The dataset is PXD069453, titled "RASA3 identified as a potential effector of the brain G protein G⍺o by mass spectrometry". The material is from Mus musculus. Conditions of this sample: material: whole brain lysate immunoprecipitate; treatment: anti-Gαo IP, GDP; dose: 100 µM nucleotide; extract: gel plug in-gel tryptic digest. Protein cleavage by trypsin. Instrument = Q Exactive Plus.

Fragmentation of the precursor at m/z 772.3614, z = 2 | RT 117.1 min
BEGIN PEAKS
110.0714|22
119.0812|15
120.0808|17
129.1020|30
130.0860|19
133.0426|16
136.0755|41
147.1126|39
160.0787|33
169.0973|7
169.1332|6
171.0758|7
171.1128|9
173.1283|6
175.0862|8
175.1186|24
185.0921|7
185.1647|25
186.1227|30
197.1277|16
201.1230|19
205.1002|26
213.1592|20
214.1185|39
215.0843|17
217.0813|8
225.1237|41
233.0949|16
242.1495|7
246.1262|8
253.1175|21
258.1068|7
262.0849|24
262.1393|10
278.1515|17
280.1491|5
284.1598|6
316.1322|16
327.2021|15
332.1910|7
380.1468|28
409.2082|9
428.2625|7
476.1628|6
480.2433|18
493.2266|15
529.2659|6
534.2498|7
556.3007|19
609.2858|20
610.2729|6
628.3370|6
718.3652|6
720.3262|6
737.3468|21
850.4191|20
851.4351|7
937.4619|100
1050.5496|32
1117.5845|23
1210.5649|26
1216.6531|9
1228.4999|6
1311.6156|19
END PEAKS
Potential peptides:
1. MTTC[+57.0215]ISLQEAFDK: confident
Calculated mass: 1542.7058 Da | Intensity explained: 43% | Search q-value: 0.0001 | Taxon: Mus musculus | Stretches of unproven order: M1-T2
Fragment matches: 120.0808 is imm F, 129.1020 is y1-H2O, 130.0860 is y1-NH3, 133.0426 is imm C(cam), 147.1126 is y1, 205.1002 is a2, 215.0843 is b2-H2O, 233.0949 is b2, 262.1393 is y2, 316.1322 is b3-H2O, 409.2082 is y3, 476.1628 is b4-H2O, 480.2433 is y4, 609.2858 is y5, 720.3262 is y6-NH3, 737.3468 is y6, 850.4191 is y7, 937.4619 is y8, 1050.5496 is y9, 1210.5649 is y10, 1311.6156 is y11